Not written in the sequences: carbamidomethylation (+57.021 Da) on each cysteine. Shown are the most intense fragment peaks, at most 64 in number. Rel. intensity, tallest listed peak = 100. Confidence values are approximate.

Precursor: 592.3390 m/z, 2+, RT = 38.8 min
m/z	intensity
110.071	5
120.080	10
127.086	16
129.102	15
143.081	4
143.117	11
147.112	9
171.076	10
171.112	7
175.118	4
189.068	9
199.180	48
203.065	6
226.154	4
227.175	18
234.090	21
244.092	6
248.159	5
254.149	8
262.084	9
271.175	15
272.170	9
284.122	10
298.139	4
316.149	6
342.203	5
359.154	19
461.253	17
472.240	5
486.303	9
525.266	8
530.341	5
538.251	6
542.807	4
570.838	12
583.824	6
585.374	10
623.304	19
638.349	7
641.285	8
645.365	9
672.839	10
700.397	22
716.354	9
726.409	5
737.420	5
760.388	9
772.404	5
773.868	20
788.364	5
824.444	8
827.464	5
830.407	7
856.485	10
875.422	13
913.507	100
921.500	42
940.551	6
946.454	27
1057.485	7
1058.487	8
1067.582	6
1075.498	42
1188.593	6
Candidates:
  VK(carb)GGVDVTLPR - 0.90
PTMs: carbamylation on K2
Matched intensity: 27%
Bonds covered: 8 of 10
Protein match: Neuroblast differentiation-associated protein AHNAK (AHNAK, Q09666)
Residues whose order the peaks leave open: G4-V5, T8-L9
Ions assigned: 175.118 y1, 254.149 b2-NH3, 271.175 b2, 272.170 y2, 298.139 internal-DVT-H2O, 316.149 internal-DVT, 486.303 y4, 542.807 y10^2, 583.824 precursor-NH3^2, 585.374 y5, 700.397 y6, 856.485 y8, 913.507 y9, 1067.582 y10-NH3

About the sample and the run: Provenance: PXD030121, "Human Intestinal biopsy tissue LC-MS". This one is from Homo sapiens. Sample details: material: colon biopsy tissue; clinical group: severe ulcerative colitis; treatment: none (no infliximab history). For digestion, trypsin was used. How were the spectra acquired? On Orbitrap Exploris 480, using HCD.